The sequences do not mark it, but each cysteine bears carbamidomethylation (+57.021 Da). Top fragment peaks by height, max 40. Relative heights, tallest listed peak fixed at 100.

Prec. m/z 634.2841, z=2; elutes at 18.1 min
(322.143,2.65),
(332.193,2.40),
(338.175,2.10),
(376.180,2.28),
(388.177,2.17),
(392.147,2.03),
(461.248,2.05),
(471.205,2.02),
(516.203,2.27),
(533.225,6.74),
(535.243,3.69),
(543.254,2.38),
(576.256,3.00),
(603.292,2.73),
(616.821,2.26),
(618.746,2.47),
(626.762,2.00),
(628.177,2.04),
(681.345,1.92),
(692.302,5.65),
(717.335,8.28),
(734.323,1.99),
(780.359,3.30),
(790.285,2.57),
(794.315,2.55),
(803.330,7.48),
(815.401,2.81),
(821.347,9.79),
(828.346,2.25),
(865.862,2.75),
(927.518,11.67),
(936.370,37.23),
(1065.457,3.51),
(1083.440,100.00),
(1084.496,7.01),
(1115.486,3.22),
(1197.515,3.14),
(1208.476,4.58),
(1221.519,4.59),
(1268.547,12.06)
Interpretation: AIFDEGTEEEK [firm, 99%]
Precursor error: -6.3 ppm
Explained intensity: 63%
Bonds covered: 5 of 10
Protein: Valine--tRNA ligase, mitochondrial (PDIGIT_LOCUS2182, A0A9W4XL70)
Position in protein: 915-925
Matched peaks: y_6+ 692.302, y_7+ +E 821.347, y_8+ +D 936.370, y_9+ +F 1083.440, b_3+ +AIF 332.193, b_5+ +DE 576.256, b_7+ +GT 734.323, y_3-NH3+ 388.177, y_7-H2O+ 803.330, y_9-H2O++ 533.225, internal-IFD 376.180

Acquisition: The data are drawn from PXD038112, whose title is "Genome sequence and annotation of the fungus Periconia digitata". The sample derives from Periconia digitata. The sample: strain: Y3 (CNCM I-4278); material: mycelium. Peptides were produced with trypsin as the protease. The spectra were recorded on timsTOF Pro.